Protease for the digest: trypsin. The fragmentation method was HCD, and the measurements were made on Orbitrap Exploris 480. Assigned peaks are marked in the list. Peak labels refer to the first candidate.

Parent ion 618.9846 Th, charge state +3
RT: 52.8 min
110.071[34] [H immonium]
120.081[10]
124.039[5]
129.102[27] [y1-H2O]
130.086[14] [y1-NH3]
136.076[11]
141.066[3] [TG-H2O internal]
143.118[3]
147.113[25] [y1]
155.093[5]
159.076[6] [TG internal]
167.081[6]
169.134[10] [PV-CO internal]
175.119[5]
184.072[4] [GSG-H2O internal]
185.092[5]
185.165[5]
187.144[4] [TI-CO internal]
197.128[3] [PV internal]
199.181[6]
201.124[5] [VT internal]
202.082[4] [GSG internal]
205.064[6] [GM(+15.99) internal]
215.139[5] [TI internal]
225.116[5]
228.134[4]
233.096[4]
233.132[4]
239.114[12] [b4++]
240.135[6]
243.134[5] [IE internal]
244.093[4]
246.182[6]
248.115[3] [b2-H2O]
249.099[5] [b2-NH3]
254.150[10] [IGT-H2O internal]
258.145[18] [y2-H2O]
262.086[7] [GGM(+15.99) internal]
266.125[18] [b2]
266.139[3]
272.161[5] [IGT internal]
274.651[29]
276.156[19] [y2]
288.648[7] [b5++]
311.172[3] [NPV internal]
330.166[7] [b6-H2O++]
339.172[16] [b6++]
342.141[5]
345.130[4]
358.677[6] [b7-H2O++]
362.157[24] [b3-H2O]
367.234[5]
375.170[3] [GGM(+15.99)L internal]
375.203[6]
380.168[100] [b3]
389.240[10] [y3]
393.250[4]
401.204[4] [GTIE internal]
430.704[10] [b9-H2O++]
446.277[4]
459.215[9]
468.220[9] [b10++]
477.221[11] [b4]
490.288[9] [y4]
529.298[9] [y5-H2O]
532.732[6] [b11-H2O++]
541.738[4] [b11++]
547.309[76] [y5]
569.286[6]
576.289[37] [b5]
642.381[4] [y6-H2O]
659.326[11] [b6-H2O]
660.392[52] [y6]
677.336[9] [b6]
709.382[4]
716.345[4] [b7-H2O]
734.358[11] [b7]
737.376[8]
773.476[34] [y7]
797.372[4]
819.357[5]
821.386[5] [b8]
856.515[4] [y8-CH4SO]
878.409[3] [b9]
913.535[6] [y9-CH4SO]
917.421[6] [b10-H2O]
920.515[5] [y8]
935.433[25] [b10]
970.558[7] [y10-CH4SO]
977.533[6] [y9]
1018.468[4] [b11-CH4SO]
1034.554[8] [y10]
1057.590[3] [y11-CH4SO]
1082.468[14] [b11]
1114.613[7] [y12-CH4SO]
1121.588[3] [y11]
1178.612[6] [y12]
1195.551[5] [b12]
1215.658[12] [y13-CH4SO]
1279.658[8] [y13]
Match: HQNPVTGSGGM(+15.99)LIGTIEK [near certain, 99%]
PTMs: oxidation on M11; Molecular formula: C78H131N23O27S; Calculated monoisotopic mass: 1853.9305 Da; Explained intensity: 82%; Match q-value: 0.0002; Neutral mass: 1853.932 Da